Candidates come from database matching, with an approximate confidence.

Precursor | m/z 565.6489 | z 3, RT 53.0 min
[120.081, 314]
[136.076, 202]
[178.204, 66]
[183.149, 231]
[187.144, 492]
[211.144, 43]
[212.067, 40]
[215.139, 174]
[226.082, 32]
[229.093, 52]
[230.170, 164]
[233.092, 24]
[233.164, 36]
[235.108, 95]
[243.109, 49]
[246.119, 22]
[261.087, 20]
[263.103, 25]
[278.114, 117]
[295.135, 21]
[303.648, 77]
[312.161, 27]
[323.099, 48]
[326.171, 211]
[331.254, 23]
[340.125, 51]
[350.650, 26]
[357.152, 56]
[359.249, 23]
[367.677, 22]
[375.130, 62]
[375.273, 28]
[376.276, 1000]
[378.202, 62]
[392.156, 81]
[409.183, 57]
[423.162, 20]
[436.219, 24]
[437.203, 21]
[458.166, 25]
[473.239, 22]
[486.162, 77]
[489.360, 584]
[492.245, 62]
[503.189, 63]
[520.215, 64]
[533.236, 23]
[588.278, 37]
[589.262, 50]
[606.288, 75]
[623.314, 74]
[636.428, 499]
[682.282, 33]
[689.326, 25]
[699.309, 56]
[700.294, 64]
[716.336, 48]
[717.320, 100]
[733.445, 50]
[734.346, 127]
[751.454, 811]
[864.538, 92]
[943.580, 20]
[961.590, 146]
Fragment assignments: y1 at 376.276, y2 at 489.360, y3 at 636.428, y4 at 751.454, y5 at 864.538, y6 at 961.590, b2 at 215.139, b3 at 378.202, b4 at 492.245, b5 at 606.288, b6 at 734.346, y1-17 at 359.249, y4-18 at 733.445, y6-18 at 943.580, b5-18 at 588.278, b5-17 at 589.262, b6-18 at 716.336, b6-17 at 717.320, a2 at 187.144, internal PI-28 at 183.149, internal PI at 211.144, internal NN at 229.093, internal DF-28 at 235.108, internal NQ at 243.109, internal DF at 263.103, internal YN at 278.114, internal PID at 326.171, internal NNQ at 357.152, internal YNN at 392.156, internal PIDF at 473.239, internal YNNQ at 520.215, imm. F at 120.081, imm. Y at 136.076, intact tag at 230.170
Top hit: TLYNNQPIDFLK[TMT6plex]
Match confidence: 99%
Formula: C76[13C]4H124N17[15N]O22
Theoretical neutral mass: 1693.9242 Da
Precursor error: +0.4 ppm
Explained intensity: 84%
Bonds covered: 10 of 11
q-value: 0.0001
Protein's organism: Mus musculus

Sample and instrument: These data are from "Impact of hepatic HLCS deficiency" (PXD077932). Material from Mus musculus was analysed. The sample: run type: fraction series; material: liver; genotype: Hlcs floxed; time: 24 h fasted; tmt mix: eGFP-injected control and iCre-injected Hlcs liver knockout; fraction: 2. The proteins were cleaved with trypsin. Recorded with HCD fragmentation (instrument: Orbitrap Fusion Lumos).